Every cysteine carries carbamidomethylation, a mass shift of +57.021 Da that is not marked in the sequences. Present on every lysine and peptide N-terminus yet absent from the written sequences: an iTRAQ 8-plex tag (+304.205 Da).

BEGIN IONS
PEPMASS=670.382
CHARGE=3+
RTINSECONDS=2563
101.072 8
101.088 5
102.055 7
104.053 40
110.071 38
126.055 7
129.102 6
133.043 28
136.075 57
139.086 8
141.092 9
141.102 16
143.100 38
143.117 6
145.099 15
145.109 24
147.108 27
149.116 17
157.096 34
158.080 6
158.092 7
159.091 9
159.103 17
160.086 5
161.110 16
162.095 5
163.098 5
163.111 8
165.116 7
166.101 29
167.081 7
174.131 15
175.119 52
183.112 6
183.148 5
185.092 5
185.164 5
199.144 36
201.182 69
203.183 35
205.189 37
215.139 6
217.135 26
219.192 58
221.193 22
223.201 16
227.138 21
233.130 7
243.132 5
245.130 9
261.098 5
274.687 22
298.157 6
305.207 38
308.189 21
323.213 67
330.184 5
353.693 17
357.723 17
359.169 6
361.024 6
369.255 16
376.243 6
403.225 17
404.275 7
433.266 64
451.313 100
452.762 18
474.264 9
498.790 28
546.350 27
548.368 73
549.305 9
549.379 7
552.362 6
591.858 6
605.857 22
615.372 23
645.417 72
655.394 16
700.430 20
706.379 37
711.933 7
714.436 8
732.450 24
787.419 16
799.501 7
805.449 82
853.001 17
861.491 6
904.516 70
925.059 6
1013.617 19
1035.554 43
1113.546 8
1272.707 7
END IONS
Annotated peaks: 451.313 y1 | 548.368 y2 | 274.687 y2 2+ | 645.417 y3 | 323.213 y3 2+ | 732.450 y4 | 861.491 y5 | 433.266 b1 | 546.350 b2 | 706.379 b3 | 805.449 b4 | 904.516 b5 | 1035.554 b6 | 714.436 y4-H2O | 357.723 y4-H2O 2+ | 330.184 internal VVM | 359.169 internal CVV | 101.072 imm Q | 102.055 imm E | 104.053 imm M | 133.043 imm C(cam) | 305.207 whole tag
Rank 1: QICVVMLESPPK (prob. 99%)
Molecular formula: C75[13C]14H153N21[15N]2O24S2 | Bond coverage: 11 of 11 | Order not shown by the fragments: none

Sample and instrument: Digest: trypsin. The experiment used Q Exactive as its mass spectrometer.